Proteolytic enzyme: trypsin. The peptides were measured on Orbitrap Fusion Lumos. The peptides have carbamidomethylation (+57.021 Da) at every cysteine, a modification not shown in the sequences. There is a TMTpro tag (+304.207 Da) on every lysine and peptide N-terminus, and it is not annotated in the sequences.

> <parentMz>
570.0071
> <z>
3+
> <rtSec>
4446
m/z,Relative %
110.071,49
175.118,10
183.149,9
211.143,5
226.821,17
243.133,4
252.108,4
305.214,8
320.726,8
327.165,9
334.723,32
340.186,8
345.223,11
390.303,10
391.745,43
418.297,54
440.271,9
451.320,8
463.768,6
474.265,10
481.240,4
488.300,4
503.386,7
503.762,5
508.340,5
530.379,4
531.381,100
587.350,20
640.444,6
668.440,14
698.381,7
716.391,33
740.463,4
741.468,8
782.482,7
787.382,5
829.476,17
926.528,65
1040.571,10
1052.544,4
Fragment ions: 175.118: y1 +R, 345.223: y3 +VA, 474.265: y4 +E, 587.350: y5 +I, 716.391: y6 +E, 829.476: y7 +L, 926.528: y8 +P, 463.768: y8++, 1040.571: y9 +N, 418.297: b1 +L, 531.381: b2 +L, 668.440: b3 +H, 334.723: b3++, 782.482: b4 +N, 391.745: b4++, 440.271: b5++ +P, 698.381: y6-H2O, 488.300: b6-NH3++, 390.303: a1, 503.386: a2, 640.444: a3, 183.149: PL-CO internal, 211.143: PL internal, 243.133: LE internal, 252.108: HN internal, 340.186: PLE internal, 110.071: immonium H, 305.214: cleaved tag
Candidates, best first: {"LLHNPLEIEVAR": "high, 99%"}
PTMs: only the fixed ones
Elemental formula: C71[13C]7H131N19[15N]2O21
Intensity explained: 87%
Backbone bonds with an ion: 10 of 11